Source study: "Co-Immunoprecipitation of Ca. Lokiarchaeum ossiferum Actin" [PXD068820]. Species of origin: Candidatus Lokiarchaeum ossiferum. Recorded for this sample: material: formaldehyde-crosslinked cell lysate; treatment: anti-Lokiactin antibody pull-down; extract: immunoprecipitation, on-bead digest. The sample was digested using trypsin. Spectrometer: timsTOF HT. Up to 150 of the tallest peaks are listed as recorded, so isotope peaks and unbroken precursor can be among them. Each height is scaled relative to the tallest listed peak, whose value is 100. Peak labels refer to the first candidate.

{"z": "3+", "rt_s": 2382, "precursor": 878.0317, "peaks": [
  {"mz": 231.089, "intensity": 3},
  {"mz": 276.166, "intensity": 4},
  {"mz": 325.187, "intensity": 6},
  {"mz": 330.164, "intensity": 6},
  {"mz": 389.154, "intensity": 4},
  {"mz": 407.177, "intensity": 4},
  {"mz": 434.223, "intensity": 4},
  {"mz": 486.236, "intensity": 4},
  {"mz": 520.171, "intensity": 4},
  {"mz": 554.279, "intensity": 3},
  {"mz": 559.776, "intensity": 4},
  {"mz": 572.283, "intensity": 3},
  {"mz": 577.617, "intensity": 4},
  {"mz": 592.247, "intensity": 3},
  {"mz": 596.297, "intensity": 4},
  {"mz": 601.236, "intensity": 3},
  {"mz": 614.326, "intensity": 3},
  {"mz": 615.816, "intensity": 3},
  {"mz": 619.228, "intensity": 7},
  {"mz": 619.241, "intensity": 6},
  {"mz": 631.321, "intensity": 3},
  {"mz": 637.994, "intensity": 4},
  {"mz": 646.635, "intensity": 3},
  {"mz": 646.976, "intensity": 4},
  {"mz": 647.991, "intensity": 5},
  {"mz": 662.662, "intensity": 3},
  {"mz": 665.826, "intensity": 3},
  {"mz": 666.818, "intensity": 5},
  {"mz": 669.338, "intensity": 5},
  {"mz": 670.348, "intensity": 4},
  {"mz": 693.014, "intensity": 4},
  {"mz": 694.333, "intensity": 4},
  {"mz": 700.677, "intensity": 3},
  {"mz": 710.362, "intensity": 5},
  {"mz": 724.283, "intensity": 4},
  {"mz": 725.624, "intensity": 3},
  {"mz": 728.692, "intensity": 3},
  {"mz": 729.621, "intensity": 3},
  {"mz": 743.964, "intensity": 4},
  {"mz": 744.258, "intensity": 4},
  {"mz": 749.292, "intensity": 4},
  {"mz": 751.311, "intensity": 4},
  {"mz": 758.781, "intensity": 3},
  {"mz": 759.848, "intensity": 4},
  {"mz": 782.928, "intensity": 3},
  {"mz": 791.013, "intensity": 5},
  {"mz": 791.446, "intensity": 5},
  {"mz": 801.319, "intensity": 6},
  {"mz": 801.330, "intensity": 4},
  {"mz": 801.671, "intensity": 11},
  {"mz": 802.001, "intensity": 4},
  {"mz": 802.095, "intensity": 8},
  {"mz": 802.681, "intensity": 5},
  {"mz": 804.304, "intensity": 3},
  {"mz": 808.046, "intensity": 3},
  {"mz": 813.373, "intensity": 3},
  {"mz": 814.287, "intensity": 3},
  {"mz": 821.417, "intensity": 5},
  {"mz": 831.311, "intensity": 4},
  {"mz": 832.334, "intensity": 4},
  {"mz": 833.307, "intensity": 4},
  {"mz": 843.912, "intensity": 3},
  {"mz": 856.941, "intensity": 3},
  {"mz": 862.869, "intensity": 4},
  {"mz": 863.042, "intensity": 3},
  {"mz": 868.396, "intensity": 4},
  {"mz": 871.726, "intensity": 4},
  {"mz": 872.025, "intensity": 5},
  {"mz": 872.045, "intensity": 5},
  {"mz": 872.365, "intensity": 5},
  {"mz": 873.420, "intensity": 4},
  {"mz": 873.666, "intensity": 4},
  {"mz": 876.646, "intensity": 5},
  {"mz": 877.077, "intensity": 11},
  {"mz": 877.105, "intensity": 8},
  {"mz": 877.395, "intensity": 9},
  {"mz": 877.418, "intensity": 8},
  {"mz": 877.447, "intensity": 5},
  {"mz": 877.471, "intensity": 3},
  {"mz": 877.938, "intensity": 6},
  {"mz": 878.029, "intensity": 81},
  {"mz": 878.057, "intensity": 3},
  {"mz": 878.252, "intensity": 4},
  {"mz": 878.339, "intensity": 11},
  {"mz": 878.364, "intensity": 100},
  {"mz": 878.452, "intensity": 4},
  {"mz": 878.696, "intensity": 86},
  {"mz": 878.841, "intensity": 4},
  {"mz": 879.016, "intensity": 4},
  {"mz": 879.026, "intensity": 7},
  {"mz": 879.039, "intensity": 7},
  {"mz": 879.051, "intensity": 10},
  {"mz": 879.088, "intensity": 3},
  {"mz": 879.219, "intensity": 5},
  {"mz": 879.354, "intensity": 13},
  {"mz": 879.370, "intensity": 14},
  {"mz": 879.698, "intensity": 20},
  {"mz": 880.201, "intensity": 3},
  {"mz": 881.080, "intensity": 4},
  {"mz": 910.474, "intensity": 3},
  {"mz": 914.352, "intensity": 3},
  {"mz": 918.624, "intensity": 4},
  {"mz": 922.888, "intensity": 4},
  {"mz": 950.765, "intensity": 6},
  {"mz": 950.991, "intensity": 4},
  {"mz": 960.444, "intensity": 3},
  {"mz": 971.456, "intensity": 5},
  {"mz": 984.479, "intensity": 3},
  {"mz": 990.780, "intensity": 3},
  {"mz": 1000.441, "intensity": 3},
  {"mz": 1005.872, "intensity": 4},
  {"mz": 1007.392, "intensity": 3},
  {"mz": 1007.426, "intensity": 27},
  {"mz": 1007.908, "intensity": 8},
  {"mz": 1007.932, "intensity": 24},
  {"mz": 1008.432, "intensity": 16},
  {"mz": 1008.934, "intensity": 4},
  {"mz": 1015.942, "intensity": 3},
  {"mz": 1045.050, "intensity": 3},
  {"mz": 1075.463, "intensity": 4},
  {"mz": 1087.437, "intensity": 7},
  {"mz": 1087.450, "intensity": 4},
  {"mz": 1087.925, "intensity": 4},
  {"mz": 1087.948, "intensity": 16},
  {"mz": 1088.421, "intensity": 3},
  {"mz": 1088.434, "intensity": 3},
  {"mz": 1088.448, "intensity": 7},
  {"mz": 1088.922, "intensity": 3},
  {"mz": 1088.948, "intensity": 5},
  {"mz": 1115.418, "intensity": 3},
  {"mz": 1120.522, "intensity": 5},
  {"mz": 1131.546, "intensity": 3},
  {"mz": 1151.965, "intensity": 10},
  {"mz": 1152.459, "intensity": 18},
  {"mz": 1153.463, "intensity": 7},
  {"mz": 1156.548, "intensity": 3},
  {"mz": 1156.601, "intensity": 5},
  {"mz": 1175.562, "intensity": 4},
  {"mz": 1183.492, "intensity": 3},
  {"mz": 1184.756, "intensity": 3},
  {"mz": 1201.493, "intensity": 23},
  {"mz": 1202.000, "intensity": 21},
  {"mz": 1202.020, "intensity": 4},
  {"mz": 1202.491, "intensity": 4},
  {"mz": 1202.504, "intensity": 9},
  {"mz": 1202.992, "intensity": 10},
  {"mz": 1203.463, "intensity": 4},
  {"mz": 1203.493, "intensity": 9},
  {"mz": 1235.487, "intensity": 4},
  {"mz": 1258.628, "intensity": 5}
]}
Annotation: {"276.166": "y2", "971.456": "y7", "486.236": "y7^2+", "559.776": "y8^2+", "1007.426": "y16^2+", "1087.437": "y17^2+", "1151.965": "y18^2+", "1201.493": "y19^2+", "801.330": "y19^3+", "330.164": "b3", "619.241": "b5", "831.311": "b14^2+", "601.236": "b5-H2O", "872.025": "precursor-H2O^3+", "878.029": "precursor^3+", "801.671": "y19^3+ 13C", "802.001": "y19^3+ 13C2", "872.365": "precursor-H2O^3+ 13C", "1007.932": "y16^2+ 13C", "1008.432": "y16^2+ 13C2", "1008.934": "y16^2+ 13C3", "1087.948": "y17^2+ 13C", "1088.448": "y17^2+ 13C2", "1088.948": "y17^2+ 13C3", "1152.459": "y18^2+ 13C", "1202.000": "y19^2+ 13C", "1202.504": "y19^2+ 13C2"}
Rank 1: TEVEC(+57.02)PEC(+57.02)GHDEAFYEQFQTR [0.90]
Modified residues: carbamidomethylation on C5 and carbamidomethylation on C8 | Formula: C111H158N30O41S2 | Precursor error: +3.4 ppm | Explained intensity: 31% | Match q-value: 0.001 | Measured neutral mass: 2631.073 Da | Order taken from the database: T1-E2, P6-A13, Y15-Q19, T20-R21